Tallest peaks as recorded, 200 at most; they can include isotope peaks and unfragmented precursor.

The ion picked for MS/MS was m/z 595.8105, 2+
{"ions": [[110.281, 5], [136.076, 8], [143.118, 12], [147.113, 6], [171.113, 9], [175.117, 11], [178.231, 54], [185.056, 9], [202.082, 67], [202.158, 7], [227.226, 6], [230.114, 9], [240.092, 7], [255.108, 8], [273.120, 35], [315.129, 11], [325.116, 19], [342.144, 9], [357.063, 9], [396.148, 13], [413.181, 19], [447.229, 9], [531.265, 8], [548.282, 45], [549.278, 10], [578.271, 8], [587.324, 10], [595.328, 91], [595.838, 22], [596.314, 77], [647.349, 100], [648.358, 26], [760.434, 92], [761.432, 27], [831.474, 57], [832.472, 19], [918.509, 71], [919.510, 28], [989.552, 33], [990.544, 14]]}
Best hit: SNASAIVTNSAR [almost certain]
Calculated monoisotopic mass: 1189.6051 Da | Precursor error: +1.1 ppm | Share of listed intensity explained: 62% | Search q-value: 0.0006 | Cleavage: one end was not made by the enzyme
Ions assigned: 647.349 [y6+], 760.434 [y7+], 918.509 [y9+], 202.082 [b2+], 831.474 [y8+], 548.282 [y5+], 273.120 [b3+], 989.552 [y10+], 919.510 [y9+ isotope], 761.432 [y7+ isotope], 648.358 [y6+ isotope], 413.181 [b5-H2O+], 832.472 [y8+ isotope], 175.117 [y1+], 342.144 [b4-H2O+], 185.056 [b2-NH3+], 447.229 [y4+], 230.114 [internal ASA], 255.108 [b3-H2O+]

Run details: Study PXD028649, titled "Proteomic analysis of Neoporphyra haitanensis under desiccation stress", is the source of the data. Species sampled: Pyropia haitanensis. Experimental condition: material: thalli; treatment: hydrated (control). The proteins were cleaved with trypsin. MS2 spectra: HCD, acquired on Orbitrap Fusion Lumos.